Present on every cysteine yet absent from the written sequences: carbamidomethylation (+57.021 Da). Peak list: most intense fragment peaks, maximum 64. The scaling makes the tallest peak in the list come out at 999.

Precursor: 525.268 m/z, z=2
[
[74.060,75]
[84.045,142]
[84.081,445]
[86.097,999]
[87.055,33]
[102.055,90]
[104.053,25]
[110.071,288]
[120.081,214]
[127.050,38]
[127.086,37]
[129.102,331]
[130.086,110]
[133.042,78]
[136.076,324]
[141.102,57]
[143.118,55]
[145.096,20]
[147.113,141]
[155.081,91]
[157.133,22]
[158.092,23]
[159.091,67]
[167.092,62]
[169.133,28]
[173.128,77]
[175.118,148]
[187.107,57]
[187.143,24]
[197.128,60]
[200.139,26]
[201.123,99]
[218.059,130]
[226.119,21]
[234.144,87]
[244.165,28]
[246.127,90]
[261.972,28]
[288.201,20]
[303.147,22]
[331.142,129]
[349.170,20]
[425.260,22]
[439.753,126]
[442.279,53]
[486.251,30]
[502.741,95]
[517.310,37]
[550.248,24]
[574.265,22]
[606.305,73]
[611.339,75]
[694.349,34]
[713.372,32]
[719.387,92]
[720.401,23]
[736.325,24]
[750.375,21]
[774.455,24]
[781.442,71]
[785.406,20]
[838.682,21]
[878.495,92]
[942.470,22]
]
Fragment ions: y1 +K at 147.113, y2 +S at 234.144, y3 +D at 349.170, y6 +GTV at 606.305, y7 +L at 719.387, b2 +CG at 218.059, b3 +L at 331.142, y1-H2O at 129.102, y1-NH3 at 130.086, a1 at 133.042, a3 at 303.147, T immonium at 74.060, K-NH3 immonium at 84.081, L/I immonium at 86.097
Interpretation: CGLLGTVDSK, 99%
Elemental formula: C43H76N12O16S; Theoretical neutral mass: 1048.5223 Da; Cleavages seen: 6 of 9; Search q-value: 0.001; Residues whose order the peaks leave open: C1-G2, G5-V7

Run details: The sample was prepared from Mytilus edulis. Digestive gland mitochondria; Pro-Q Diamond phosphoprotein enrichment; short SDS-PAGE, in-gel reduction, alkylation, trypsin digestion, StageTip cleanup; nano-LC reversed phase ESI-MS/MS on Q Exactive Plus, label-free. Sample conditions: material: digestive gland mitochondria; extract: phosphoprotein enrichment; treatment: normoxic control. The peptides result from digestion with trypsin.